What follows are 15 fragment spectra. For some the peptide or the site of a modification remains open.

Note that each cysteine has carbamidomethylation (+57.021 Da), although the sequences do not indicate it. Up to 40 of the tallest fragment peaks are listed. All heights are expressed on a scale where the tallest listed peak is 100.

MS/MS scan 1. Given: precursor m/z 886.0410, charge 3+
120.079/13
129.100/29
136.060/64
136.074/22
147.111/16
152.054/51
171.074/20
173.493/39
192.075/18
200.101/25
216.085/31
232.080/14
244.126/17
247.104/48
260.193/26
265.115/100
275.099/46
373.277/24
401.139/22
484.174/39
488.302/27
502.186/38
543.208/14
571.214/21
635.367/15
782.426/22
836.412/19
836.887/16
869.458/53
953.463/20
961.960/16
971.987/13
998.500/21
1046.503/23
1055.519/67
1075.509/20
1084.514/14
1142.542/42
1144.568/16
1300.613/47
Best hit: EYGS(ph)TS(ph)SIDKQGTSGESFFDLLK
Certainty: 25%
Lower-ranked matches: EYGSTS(ph)S(ph)IDKQGTSGESFFDLLK (25%); EYGS(ph)TSS(ph)IDKQGTSGESFFDLLK (15%); EYGST(ph)S(ph)SIDKQGTSGESFFDLLK (15%)
The doubt is over which residue is modified.
Fragment assignments (best match): y1 at 147.111; y2 at 260.193; y3 at 373.277; y4 at 488.302; y5 at 635.367; y6 at 782.426; y7 at 869.458; y8 at 998.500; y9 at 1055.519; y10 at 1142.542; y12 at 1300.613; y15(2+) at 836.412; y1-H2O at 129.100; b2-H2O at 275.099; a2 at 265.115; int(DK) at 244.126; Imm-F at 120.079; Imm-Y at 136.074

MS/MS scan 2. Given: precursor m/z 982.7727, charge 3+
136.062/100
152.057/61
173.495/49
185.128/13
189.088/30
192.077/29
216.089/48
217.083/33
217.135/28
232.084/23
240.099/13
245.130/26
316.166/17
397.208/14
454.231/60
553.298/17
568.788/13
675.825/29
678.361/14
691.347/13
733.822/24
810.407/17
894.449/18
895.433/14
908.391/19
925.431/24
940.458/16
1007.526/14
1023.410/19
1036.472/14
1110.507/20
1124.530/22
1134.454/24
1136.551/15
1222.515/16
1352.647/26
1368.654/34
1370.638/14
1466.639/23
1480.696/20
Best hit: SEPVK(+8)EESSELEQPFAQDTS(ph)SVGPDR(+10)
Certainty: 45%
Lower-ranked matches: SEPVK(+8)EESSELEQPFAQDTSS(ph)VGPDR(+10) (40%); SEPVK(+8)EESSELEQPFAQDT(ph)SSVGPDR(+10) (10%)
The doubt is over which residue is modified.
Fragment assignments (best match): y1 at 185.128; y3 at 397.208; y4 at 454.231; y5 at 553.298; y8 at 908.391; y9 at 1023.410; y11 at 1222.515; y13 at 1466.639; y13(2+) at 733.822; b2 at 217.083; b6 at 678.361; b8 at 894.449; b10 at 1110.507; b12 at 1352.647; b13 at 1480.696; y8-H3PO4 at 810.407; y9-H3PO4 at 925.431; y10-NH3 at 1134.454; y11-H3PO4 at 1124.530; y13-H3PO4 at 1368.654; a2 at 189.088; int(PF-CO) at 217.135; int(PF) at 245.130; int(PFA) at 316.166

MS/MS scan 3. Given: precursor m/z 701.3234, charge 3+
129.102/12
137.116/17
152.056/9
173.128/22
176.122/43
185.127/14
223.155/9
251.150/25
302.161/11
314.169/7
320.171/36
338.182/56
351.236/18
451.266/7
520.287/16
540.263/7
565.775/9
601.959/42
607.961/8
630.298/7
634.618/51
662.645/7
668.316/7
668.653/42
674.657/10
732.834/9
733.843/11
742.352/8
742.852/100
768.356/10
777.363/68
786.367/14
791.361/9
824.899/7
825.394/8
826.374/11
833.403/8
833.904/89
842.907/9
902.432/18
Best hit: SLHLS(ph)PQEQSASYQDR(+10)R(+10)
Certainty: 99%
Fragment assignments: y1 at 185.127; y2 at 351.236; y2(2+) at 176.122; y9(2+) at 565.775; y10(2+) at 630.298; y12(2+) at 742.852; y15(3+) at 634.618; b3 at 338.182; b4 at 451.266; y12-H2O(2+) at 733.843; y13-H3PO4(2+) at 777.363; y14-H3PO4(2+) at 833.904; y15-H3PO4(2+) at 902.432; b3-H2O at 320.171; b5-H3PO4 at 520.287; a2 at 173.128; int(LH-CO) at 223.155; int(LH) at 251.150

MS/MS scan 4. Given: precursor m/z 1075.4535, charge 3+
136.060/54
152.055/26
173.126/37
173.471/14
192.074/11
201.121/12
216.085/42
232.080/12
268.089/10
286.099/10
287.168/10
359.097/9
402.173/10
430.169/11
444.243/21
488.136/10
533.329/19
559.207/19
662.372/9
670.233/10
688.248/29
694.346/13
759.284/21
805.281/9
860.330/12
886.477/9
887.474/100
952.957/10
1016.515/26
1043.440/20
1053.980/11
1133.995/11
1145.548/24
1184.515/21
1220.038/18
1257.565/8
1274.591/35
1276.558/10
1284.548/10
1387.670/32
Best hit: SIS(ph)CEEATCSDTSESILEEEPQENQK(+8)K(+8)
Certainty: 85%
Lower-ranked matches: S(ph)ISCEEATCSDTSESILEEEPQENQK(+8)K(+8) (10%)
The doubt is over which residue is modified.
Fragment assignments (best match): y4 at 533.329; y5 at 662.372; y7 at 887.474; y7(2+) at 444.243; y8 at 1016.515; y9 at 1145.548; y10 at 1274.591; y11 at 1387.670; y11(2+) at 694.346; y16(2+) at 952.957; y18(2+) at 1053.980; y19(2+) at 1133.995; y20(2+) at 1184.515; y21(2+) at 1220.038; y22(2+) at 1284.548; b2 at 201.121; y10-NH3 at 1257.565; b4-H3PO4 at 430.169; b5-H3PO4 at 559.207; b6-H3PO4 at 688.248; b7-H3PO4 at 759.284; b8-H3PO4 at 860.330; a2 at 173.126

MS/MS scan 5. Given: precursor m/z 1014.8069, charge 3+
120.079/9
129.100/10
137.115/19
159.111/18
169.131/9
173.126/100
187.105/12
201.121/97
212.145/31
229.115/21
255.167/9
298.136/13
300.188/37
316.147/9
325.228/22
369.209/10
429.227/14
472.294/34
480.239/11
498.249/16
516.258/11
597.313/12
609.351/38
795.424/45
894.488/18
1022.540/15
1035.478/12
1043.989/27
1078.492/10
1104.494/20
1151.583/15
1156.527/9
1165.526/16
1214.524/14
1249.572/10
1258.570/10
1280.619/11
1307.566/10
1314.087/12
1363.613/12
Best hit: SLVESVSSS(ph)PNK(+8)ESNEEEQVWHFLGK(+8)
Certainty: 85%
Lower-ranked matches: SLVESVSS(ph)SPNK(+8)ESNEEEQVWHFLGK(+8) (5%)
The doubt is over which residue is modified.
Fragment assignments (best match): y2 at 212.145; y3 at 325.228; y4 at 472.294; y5 at 609.351; y6 at 795.424; y7 at 894.488; y8 at 1022.540; y9 at 1151.583; y10 at 1280.619; y17(2+) at 1043.989; y20(2+) at 1214.524; y22(2+) at 1307.566; b2 at 201.121; b3 at 300.188; b4 at 429.227; b5 at 516.258; y1-H2O at 137.115; y17-NH3(2+) at 1035.478; y18-H3PO4(2+) at 1078.492; y20-H3PO4(2+) at 1165.526; y22-H3PO4(2+) at 1258.570; b5-H2O at 498.249; b6-H2O at 597.313; a2 at 173.126; int(SV-CO) at 159.111; int(SV) at 187.105; int(VE) at 229.115; int(VES-H2O) at 298.136; int(VES) at 316.147; Imm-F at 120.079

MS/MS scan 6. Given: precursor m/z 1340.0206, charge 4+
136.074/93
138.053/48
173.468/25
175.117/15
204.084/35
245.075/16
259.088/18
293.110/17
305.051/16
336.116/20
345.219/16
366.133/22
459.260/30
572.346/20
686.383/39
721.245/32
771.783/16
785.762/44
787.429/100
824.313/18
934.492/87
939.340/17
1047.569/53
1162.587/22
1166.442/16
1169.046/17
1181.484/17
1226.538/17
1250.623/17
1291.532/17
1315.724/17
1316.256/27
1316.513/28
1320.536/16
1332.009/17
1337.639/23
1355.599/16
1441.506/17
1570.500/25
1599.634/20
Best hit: no confident match

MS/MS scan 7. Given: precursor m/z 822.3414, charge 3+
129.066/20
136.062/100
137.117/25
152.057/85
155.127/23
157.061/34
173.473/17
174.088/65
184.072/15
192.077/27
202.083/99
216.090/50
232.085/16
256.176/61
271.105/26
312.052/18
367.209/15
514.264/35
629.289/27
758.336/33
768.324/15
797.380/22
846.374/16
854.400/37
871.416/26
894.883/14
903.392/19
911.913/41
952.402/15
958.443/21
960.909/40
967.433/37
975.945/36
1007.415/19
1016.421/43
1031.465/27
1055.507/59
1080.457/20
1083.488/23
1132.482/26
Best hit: NSSQQDNSSR(+10)ES(ph)PSLEDEETK(+8)
Certainty: 60%
Lower-ranked matches: NSSQQDNS(ph)SR(+10)ESPSLEDEETK(+8) (25%); NSSQQDNSS(ph)R(+10)ESPSLEDEETK(+8) (15%)
The doubt is over which residue is modified.
Fragment assignments (best match): y1 at 155.127; y2 at 256.176; y4 at 514.264; y5 at 629.289; y6 at 758.336; y7 at 871.416; y8 at 958.443; y9 at 1055.507; y14(2+) at 846.374; y15(2+) at 903.392; y16(2+) at 960.909; y19(2+) at 1132.482; b2 at 202.083; y1-H2O at 137.117; y3-H2O at 367.209; y7-NH3 at 854.400; y14-H3PO4(2+) at 797.380; y15-NH3(2+) at 894.883; y16-H3PO4(2+) at 911.913; y16-NH3(2+) at 952.402; y17-H3PO4(2+) at 975.945; y17-NH3(2+) at 1016.421; y18-NH3(2+) at 1080.457; y19-H3PO4(2+) at 1083.488; b2-H2O at 184.072; b3-H2O at 271.105; a2 at 174.088

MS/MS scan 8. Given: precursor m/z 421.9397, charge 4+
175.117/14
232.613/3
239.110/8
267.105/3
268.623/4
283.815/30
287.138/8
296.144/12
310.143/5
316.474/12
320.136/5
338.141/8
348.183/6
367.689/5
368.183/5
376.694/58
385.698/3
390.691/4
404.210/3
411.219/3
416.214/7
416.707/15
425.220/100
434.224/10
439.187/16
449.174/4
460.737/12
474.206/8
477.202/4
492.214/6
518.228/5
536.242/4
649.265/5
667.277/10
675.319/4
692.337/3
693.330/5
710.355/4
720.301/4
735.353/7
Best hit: AEHTPMAPGGS(ph)THRR
Certainty: 85%
Lower-ranked matches: AEHTPMAPGGST(ph)HRR (15%)
The doubt is over which residue is modified.
Fragment assignments (best match): y1 at 175.117; y8(2+) at 474.206; y8(3+) at 316.474; b3 at 338.141; b4 at 439.187; b5 at 536.242; b5(2+) at 268.623; b6 at 667.277; y6-H3PO4(2+) at 348.183; y7-H3PO4(2+) at 376.694; y8-H3PO4(2+) at 425.220; y9-H3PO4(2+) at 460.737; b5-H2O at 518.228; b6-H2O at 649.265; b7-H2O at 720.301; a3 at 310.143; int(HT) at 239.110; int(EH) at 267.105

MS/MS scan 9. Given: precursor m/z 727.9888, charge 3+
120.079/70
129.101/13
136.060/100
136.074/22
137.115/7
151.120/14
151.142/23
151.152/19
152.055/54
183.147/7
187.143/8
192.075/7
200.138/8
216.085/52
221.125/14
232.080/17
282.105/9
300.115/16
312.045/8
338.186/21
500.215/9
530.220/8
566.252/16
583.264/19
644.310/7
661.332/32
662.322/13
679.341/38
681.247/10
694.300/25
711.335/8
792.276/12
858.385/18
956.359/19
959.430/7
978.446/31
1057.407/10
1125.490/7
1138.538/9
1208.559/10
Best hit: not identified

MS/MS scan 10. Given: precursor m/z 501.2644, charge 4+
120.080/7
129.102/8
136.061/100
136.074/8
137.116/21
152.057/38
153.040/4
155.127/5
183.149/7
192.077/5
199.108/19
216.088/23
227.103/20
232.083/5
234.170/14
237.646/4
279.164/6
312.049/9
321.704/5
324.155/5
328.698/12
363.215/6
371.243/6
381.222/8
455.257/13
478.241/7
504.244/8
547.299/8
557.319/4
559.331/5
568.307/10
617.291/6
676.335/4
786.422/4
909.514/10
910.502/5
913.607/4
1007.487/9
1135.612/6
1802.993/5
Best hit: VPK(+8)PEPIPEPK(+8)EPS(ph)PEK(+8)
Certainty: 99%
Fragment assignments: y1 at 155.127; y3 at 381.222; y8 at 1007.487; y8(2+) at 504.244; y10(2+) at 617.291; b5 at 559.331; b6(2+) at 328.698; y1-H2O at 137.116; y3-H2O at 363.215; y5-H3PO4 at 547.299; y6-H3PO4 at 676.335; y8-H3PO4 at 909.514; y8-H3PO4(2+) at 455.257; y10-H3PO4 at 1135.612; y10-H3PO4(2+) at 568.307; y14-H3PO4(2+) at 786.422; int(PEP) at 324.155; int(PK(+8)PEP) at 557.319

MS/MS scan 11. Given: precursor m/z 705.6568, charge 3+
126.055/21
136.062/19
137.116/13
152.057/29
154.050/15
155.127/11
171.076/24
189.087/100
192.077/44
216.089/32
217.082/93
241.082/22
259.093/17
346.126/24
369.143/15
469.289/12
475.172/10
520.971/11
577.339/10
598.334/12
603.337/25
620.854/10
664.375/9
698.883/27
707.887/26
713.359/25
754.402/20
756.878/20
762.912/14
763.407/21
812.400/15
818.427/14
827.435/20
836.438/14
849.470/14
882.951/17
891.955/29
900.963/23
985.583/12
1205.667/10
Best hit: SEEEQSSSS(ph)VK(+8)K(+8)DETNVK(+8)
Certainty: 85%
Lower-ranked matches: SEEEQSSS(ph)SVK(+8)K(+8)DETNVK(+8) (10%)
The doubt is over which residue is modified.
Fragment assignments (best match): y1 at 155.127; y4 at 469.289; y5 at 598.334; y6 at 713.359; y7 at 849.470; y8 at 985.583; y13(2+) at 756.878; b2 at 217.082; b3 at 346.126; b4 at 475.172; y1-H2O at 137.116; y10-H3PO4(2+) at 577.339; y11-H3PO4(2+) at 620.854; y12-H3PO4(2+) at 664.375; y13-H3PO4(2+) at 707.887; y14-NH3(2+) at 812.400; y15-H3PO4(2+) at 836.438; y16-H3PO4(2+) at 900.963; a2 at 189.087; int(EE-H2O) at 241.082; int(EE) at 259.093

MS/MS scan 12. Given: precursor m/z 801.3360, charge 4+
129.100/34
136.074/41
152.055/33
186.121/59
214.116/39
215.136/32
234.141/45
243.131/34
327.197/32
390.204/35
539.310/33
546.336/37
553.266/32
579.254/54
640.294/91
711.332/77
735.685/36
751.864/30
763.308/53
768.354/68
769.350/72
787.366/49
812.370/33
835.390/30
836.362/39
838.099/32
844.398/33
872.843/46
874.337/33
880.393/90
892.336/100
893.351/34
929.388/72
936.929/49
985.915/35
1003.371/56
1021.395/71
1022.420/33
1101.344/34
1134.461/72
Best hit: not identified

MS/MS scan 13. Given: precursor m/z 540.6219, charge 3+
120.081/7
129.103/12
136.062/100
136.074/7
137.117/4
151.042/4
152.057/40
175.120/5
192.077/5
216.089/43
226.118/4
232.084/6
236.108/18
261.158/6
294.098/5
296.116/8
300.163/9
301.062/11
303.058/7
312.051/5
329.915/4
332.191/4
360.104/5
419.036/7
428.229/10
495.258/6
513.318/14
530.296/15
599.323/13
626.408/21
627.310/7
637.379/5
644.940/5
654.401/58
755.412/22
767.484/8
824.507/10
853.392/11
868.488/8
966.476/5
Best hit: REAALILGVS(ph)PTANK
Certainty: 99%
Fragment assignments: y2 at 261.158; y3 at 332.191; y5 at 530.296; y8 at 853.392; y9 at 966.476; b4 at 428.229; b6 at 654.401; b7 at 767.484; b8 at 824.507; y1-H2O at 129.103; y6-H3PO4 at 599.323; y6-H3PO4(2+) at 300.163; y8-H3PO4 at 755.412; y9-H3PO4 at 868.488; b6-NH3 at 637.379; a6 at 626.408

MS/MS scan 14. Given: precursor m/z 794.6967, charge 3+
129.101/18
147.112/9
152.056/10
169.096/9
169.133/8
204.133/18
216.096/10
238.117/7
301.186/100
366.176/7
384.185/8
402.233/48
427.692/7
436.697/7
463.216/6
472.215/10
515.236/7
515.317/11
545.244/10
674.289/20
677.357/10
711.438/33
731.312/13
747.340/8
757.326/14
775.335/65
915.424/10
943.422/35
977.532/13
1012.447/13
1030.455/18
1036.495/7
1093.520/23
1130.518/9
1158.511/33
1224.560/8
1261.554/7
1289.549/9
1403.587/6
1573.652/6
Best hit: SRWDETPASQMGGST(ph)PVLTPGK
Certainty: 65%
Lower-ranked matches: SRWDETPASQMGGS(ph)TPVLTPGK (30%)
The doubt is over which residue is modified.
Fragment assignments (best match): y1 at 147.112; y2 at 204.133; y3 at 301.186; y4 at 402.233; y5 at 515.317; y7 at 711.438; y10 at 1036.495; y11 at 1093.520; y12 at 1224.560; b4 at 545.244; b5 at 674.289; b6 at 775.335; b7(2+) at 436.697; b8 at 943.422; b8(2+) at 472.215; b9 at 1030.455; b10 at 1158.511; b11 at 1289.549; b13 at 1403.587; y1-H2O at 129.101; y15-NH3(2+) at 747.340; b6-H2O at 757.326; b7-H2O(2+) at 427.692; b9-H2O at 1012.447; b15-H3PO4 at 1573.652; a8 at 915.424; a10 at 1130.518; a11 at 1261.554; int(PA) at 169.096; int(SQ) at 216.096; int(PASQ) at 384.185

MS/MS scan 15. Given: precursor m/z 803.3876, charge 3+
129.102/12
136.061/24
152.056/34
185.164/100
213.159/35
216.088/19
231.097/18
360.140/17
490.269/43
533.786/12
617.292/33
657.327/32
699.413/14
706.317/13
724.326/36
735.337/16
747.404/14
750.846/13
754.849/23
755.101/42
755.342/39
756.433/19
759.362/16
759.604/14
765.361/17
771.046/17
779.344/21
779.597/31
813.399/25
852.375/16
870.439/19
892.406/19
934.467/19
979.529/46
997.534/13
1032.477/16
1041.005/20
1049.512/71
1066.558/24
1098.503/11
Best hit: unassigned

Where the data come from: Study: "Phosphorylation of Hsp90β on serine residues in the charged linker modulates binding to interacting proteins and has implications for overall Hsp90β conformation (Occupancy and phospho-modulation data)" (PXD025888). The sample originates from Homo sapiens. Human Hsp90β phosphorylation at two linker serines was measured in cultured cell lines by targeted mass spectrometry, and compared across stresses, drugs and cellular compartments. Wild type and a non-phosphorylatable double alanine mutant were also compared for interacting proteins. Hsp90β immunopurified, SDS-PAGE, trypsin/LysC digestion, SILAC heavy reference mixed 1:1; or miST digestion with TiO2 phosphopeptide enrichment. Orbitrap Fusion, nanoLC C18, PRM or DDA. These spectra were measured on Orbitrap Fusion.